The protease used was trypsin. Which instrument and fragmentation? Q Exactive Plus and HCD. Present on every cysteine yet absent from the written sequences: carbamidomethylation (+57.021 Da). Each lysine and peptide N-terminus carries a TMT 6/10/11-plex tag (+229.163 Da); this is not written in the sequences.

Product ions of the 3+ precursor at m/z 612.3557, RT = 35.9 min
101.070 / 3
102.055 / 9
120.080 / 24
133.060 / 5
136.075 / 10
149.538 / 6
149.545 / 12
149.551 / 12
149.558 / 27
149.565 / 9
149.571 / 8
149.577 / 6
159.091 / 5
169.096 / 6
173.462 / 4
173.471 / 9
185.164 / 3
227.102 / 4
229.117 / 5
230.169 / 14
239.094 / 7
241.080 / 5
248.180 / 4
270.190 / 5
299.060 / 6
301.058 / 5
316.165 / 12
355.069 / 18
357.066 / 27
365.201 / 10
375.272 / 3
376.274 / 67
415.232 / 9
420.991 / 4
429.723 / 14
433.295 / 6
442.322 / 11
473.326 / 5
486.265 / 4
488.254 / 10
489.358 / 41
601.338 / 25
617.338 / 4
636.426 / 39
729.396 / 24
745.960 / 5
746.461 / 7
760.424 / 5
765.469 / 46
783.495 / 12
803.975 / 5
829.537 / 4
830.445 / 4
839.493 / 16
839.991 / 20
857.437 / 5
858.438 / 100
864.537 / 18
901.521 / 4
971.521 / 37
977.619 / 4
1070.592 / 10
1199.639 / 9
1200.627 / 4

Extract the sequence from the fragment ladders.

At charge 3+, a precursor m/z of 612.3557 gives a neutral mass of 1834.045 Da.

y series (read from the C-terminus; start 19.018, water plus a proton):
y1 376.274: +357.256 = K(+229.16)
y2 489.358: +113.084 = L/I
y3 636.426: +147.068 = F
y4 765.469: +129.043 = E
y5 864.537: +99.068 = V
y6 977.619: +113.082 = L/I
Last y ion to MH+: 857.43 = residues not identified by this step

Reading from the N-terminal end, the b series starts at a proton (1.007):
b2 488.254: +487.247 = perhaps E + E, after taking off the terminal +229.16
b3 601.338: +113.084 = L/I
b4 729.396: +128.058 = Q
b5 858.438: +129.042 = E
b6 971.521: +113.083 = L/I
b7 1070.592: +99.071 = V
b8 1199.639: +129.047 = E
Final b -> MH+ less water: 617.40 = residues not identified by this step

Combined: (487.247 Da)LQELVEFLK. These steps give only the mass of each gap. Leu and Ile weigh the same, so both are written L.

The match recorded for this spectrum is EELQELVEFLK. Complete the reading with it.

[+229.1629]-EE weighs 487.248, for the gap of 487.247.
Its calculated mass is 1834.049 Da, and the precursor gives 1834.045.

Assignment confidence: very high, 99%
Assigned peaks: y(1) 376.274 | y(2) 489.358 | y(3) 636.426 | y(4) 765.469 | y(5) 864.537 | y(6) 977.619 | b(2) 488.254 | b(3) 601.338 | b(4) 729.396 | b(5) 858.438 | b(6) 971.521 | b(7) 1070.592 | b(8) 1199.639 | a(5) 830.445 | VE internal 229.117 | imm Q 101.070 | imm E 102.055 | imm F 120.080 | tag ion 230.169